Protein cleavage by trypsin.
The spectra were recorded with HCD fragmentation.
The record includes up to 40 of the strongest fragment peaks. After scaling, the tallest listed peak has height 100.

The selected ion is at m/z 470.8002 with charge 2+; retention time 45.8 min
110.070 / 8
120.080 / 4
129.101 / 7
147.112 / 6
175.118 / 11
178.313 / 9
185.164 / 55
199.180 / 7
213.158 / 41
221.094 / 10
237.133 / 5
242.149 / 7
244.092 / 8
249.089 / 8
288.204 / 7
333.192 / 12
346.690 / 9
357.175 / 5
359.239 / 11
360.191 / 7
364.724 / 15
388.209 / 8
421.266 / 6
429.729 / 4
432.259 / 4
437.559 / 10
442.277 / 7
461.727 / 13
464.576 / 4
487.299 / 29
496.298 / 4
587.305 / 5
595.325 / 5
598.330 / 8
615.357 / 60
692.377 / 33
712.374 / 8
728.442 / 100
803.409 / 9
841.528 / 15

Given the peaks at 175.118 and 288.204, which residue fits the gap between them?
The difference is 113.086, which corresponds to leucine or isoleucine (L/I), residue mass 113.084.

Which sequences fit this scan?
VLIQQALR
Confidence: confident

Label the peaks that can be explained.
175.12 → y1
185.16 → a2
213.16 → b2
242.15 → int(IQ)
288.20 → y2
359.24 → y3
364.72 → y6++
421.27 → y7++
487.30 → y4
598.33 → y5-NH3
615.36 → y5
728.44 → y6
841.53 → y7